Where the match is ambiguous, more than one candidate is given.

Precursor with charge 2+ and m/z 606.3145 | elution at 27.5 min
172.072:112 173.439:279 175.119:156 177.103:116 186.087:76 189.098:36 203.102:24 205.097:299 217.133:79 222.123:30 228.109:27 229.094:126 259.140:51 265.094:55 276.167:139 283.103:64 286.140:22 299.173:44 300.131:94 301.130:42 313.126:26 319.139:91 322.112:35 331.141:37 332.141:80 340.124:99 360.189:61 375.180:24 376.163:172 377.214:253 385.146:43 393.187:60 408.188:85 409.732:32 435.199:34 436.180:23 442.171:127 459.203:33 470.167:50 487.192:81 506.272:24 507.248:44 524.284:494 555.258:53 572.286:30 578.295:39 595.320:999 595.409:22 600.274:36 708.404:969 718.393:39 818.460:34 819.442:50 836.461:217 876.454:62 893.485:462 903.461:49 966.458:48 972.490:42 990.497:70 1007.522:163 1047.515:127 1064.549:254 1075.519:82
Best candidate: FGNGQLAFTTR [high, 99%]
Mods: none
Formula: C54H82N16O16
Share of listed intensity explained: 77%
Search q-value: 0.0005
Protein match: Nitrite and sulfite reductase subunit (CD630_17960, Q187A4)
Protein's organism: Clostridioides difficile
Observed mass: 1210.614 Da
Order taken from the database: none
Interpreted peaks: 175.119 = y1, 276.167 = y2, 377.214 = y3, 524.284 = y4, 595.320 = y5, 708.404 = y6, 836.461 = y7, 893.485 = y8, 1007.522 = y9, 1064.549 = y10, 205.097 = b2, 319.139 = b3, 376.163 = b4, 259.140 = y2-NH3, 360.189 = y3-NH3, 506.272 = y4-H2O, 578.295 = y5-NH3, 818.460 = y7-H2O, 819.442 = y7-NH3, 409.732 = y7-H2O^2, 876.454 = y8-NH3, 990.497 = y9-NH3, 1047.515 = y10-NH3, 301.130 = b3-H2O, 487.192 = b5-NH3, 600.274 = b6-NH3, 177.103 = a2, 172.072 = internal GN, 186.087 = internal GQ, 203.102 = internal TT, 229.094 = internal GNG, 299.173 = internal GQL, 300.131 = internal NGQ

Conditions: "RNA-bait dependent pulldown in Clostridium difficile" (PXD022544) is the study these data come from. The sample is from Clostridioides difficile 630. Sample details: strain: 630; material: cell lysate; extract: RNA-bait pull-down eluate (streptavidin beads). Proteins were subjected to digestion with trypsin. Peptides were fragmented with HCD and the spectra were recorded on Orbitrap Fusion.